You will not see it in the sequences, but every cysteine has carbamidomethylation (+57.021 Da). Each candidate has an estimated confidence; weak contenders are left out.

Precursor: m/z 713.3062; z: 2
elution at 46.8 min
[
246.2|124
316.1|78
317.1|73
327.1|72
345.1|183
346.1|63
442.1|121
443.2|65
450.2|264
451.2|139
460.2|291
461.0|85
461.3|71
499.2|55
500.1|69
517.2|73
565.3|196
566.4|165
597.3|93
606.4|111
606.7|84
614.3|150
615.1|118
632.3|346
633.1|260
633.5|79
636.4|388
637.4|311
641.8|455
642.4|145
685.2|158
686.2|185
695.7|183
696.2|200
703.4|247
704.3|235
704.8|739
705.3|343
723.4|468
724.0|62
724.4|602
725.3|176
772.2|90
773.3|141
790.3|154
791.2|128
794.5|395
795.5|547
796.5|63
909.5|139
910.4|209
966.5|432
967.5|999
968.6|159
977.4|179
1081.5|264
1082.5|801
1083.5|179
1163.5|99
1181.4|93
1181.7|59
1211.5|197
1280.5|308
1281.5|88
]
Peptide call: GSAEDGDASADGFVK (99%)
Elemental formula: C58H88N16O26
Error: -5.4 ppm
Share of listed intensity explained: 37%
Cleavages seen: 10 of 14
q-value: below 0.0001
Protein match: HTH La-type RNA-binding domain-containing protein (AB1Y20_000339, A0AB34K7Y3)
Protein's organism: Prymnesium parvum
Precursor neutral mass: 1424.598 Da
Residues the ladder does not order: G1-S2, A3-E4, G12-F13, V14-K15
Peak labels:
* 723.4 = y7
* 641.8 = y13(2+)
* 966.5 = y10
* 794.5 = y8
* 636.4 = y6
* 632.3 = b7
* 460.2 = b5
* 1081.5 = y11
* 450.2 = y4
* 703.4 = b8
* 565.3 = y5
* 345.1 = b4
* 685.2 = b8-H2O
* 790.3 = b9
* 614.3 = b7-H2O
* 909.5 = y9
* 246.2 = y2
* 442.1 = b5-H2O
* 461.0 = b5 iso1
* 517.2 = b6
* 327.1 = b4-H2O
* 500.1 = b6-NH3
* 499.2 = b6-H2O

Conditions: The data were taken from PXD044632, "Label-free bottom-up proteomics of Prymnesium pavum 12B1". The sample originates from Prymnesium parvum. Digestion of the proteins employed trypsin. Setup: Orbitrap Fusion, CID. MS2 resolution: low (0.5 m/z tolerance).